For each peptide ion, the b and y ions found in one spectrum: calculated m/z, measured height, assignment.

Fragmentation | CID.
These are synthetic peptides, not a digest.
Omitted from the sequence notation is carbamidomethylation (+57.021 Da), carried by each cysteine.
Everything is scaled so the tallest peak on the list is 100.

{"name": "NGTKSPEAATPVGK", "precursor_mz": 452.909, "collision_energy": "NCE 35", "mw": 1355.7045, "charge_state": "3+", "m_z": [172.072,251.155,286.674,322.192,357.674,393.193,400.255,401.214,428.712,435.240,479.235,501.303,542.803,572.340,585.299,593.327,621.838,643.377,714.342,785.379], "I": [18,9,9,36,45,55,91,18,55,91,36,100,36,82,27,64,45,73,36,9], "label": ["b2","y5(2+)","y6(2+)","y7(2+)","b7(2+)","b8(2+)","y4","b4","b9(2+)","y9(2+)","b10(2+)","y5","y11(2+)","y6","b6","y12(2+)","y13(2+)","y7","b7","b8"]}

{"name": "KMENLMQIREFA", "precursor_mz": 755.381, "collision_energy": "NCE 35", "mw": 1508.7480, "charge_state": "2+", "m_z": [260.143,389.185,503.228,504.271,522.267,572.802,616.312,625.814,635.351,637.323,691.334,710.857,747.353,763.410,875.411,894.450,988.495,1007.534,1121.577,1144.597,1250.620,1273.639,1381.660], "I": [5,9,3,2,61,12,15,1,39,25,5,78,10,41,14,100,27,30,47,5,53,2,48], "label": ["b2","b3","b4","y8(2+)","y4","b9(2+)","b5","y10(2+)","y5","b10(2+)","y11(2+)","b11(2+)","b6","y6","b7","y7","b8","y8","y9","b9","y10","b10","y11"]}

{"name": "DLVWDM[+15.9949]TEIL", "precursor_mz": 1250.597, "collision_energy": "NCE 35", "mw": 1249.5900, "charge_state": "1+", "m_z": [622.312,737.339,776.328,877.376,923.418,1006.419,1022.486,1119.503], "I": [1,2,5,5,9,35,3,100], "label": ["y5","y6","b6","b7","y7","b8","y8","b9"]}

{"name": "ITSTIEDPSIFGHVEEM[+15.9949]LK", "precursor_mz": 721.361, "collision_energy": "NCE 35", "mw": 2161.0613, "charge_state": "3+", "m_z": [215.139,403.219,479.737,516.303,553.271,609.813,645.345,665.317,699.849,701.855,759.369,760.372,823.890,880.432,930.956,958.466,974.472,1024.996], "I": [3,3,5,7,1,1,11,2,4,18,13,6,68,23,14,3,100,10], "label": ["b2","b4","y8(2+)","b5","y9(2+)","y10(2+)","b6","y5","b13(2+)","y12(2+)","y13(2+)","b7","y14(2+)","y15(2+)","y16(2+)","y8","y17(2+)","y18(2+)"]}

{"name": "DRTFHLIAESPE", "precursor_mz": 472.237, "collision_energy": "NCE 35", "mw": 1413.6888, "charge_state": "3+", "m_z": [245.113,329.159,332.145,385.701,442.243,477.761,542.283,572.288,585.799,634.325,883.478], "I": [60,1,6,4,7,8,43,3,100,6,3], "label": ["y2","b5(2+)","y3","b6(2+)","b7(2+)","b8(2+)","b9(2+)","y10(2+)","b10(2+)","b11(2+)","b7"]}

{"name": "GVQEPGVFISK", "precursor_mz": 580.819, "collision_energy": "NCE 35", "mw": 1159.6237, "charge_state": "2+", "m_z": [234.145,285.156,347.229,374.224,414.198,494.297,502.774,511.251,552.308,650.387,667.341,747.440,814.409,876.483,927.493,1004.541,1014.525], "I": [8,17,5,7,39,64,100,1,2,3,16,99,4,42,15,8,2], "label": ["y2","b3","y3","y7(2+)","b4","y4","y9(2+)","b5","y10(2+)","y6","b7","y7","b8","y8","b9","y9","b10"]}

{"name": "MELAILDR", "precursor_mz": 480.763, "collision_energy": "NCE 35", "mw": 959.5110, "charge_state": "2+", "m_z": [175.119,261.090,290.146,350.721,374.174,403.230,445.212,516.314,558.296,587.351,671.380,700.435,786.407,829.478], "I": [3,58,11,6,33,45,29,43,26,53,8,100,4,13], "label": ["y1","b2","y2","y6(2+)","b3","y3","b4","y4","b5","y5","b6","y6","b7","y7"]}

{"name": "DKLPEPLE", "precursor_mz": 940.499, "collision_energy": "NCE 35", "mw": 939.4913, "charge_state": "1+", "m_z": [357.213,358.197,454.266,487.240,583.309,584.293,680.361,697.377,793.445,825.472], "I": [4,44,2,1,33,100,2,27,24,15], "label": ["b3","y3","b4","y4","b5","y5","b6","y6","b7","y7"]}

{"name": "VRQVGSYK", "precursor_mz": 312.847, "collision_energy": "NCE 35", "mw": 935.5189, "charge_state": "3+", "m_z": [128.592,192.621,199.108,242.156,256.177,270.666,277.153,341.182,384.235,395.714,397.208,419.233,454.230,483.304], "I": [3,8,5,26,23,18,13,5,36,5,28,26,100,8], "label": ["b2(2+)","b3(2+)","y3(2+)","b4(2+)","b2","b5(2+)","y5(2+)","y6(2+)","b3","b7(2+)","y3","y7(2+)","y4","b4"]}

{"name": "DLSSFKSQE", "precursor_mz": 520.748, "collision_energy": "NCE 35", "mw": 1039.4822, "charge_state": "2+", "m_z": [148.060,229.118,276.119,316.150,339.676,363.151,383.193,403.182,406.693,447.222,463.235,491.246,550.251,638.314,678.346,725.346,765.378,812.378,893.436], "I": [2,41,3,21,1,6,2,5,16,12,7,15,7,24,4,35,4,100,32], "label": ["y1","b2","y2","b3","b6(2+)","y3","b7(2+)","b4","y7(2+)","b8(2+)","y8(2+)","y4","b5","y5","b6","y6","b7","y7","b8"]}